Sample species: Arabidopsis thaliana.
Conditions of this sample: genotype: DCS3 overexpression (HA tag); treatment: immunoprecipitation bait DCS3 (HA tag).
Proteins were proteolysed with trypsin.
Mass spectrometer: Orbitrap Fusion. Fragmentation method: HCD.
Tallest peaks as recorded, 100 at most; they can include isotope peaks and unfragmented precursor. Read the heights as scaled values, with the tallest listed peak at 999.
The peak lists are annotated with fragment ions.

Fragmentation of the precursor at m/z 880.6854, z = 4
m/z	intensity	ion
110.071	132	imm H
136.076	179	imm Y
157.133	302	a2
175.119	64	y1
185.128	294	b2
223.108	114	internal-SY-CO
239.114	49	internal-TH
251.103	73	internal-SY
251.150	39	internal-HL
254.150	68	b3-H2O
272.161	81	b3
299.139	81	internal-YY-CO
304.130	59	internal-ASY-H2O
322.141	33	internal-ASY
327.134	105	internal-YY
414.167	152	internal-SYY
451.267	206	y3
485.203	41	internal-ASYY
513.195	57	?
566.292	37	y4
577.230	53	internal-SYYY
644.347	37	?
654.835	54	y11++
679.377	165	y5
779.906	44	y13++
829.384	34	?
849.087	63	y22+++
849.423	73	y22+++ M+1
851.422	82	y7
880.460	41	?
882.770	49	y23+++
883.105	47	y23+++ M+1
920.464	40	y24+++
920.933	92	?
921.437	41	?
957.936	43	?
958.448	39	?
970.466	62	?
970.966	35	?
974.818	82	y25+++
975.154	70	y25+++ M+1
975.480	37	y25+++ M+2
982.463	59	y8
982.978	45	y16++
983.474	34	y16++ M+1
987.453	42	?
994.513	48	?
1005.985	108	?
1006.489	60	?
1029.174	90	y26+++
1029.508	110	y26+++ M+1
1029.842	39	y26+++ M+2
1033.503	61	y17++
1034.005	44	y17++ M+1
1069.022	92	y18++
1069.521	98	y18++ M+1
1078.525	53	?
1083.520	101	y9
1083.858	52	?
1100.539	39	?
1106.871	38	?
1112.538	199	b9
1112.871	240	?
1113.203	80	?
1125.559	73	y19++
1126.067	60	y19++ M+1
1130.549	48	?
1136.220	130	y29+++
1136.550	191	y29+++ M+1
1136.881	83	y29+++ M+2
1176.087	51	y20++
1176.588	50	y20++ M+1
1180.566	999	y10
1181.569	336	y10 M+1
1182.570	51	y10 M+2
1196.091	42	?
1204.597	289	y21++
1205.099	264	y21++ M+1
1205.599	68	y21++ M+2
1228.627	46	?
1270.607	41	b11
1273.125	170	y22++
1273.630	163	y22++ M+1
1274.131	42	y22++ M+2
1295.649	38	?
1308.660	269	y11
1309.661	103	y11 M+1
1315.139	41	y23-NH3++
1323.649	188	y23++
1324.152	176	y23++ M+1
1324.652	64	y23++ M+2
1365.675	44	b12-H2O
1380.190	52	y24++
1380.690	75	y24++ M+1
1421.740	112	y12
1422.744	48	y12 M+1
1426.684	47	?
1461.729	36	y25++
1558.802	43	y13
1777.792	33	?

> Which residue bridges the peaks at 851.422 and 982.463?
The spacing of 131.041 matches methionine (M), whose residue mass is 131.040.

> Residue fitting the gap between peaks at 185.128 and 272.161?
The observed gap, 87.033, agrees with the residue mass of serine (S), 87.032.

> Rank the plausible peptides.
IASYYYITHGTIATYNEHLKPTMGDIDLYR, probability 0.99
Likely co-fragmented peptide: EGTQDVAVADEVMDSVNHVNNAVAR (3+), giving y6 644.35, y9 994.51, y12 1295.65, y13 1426.68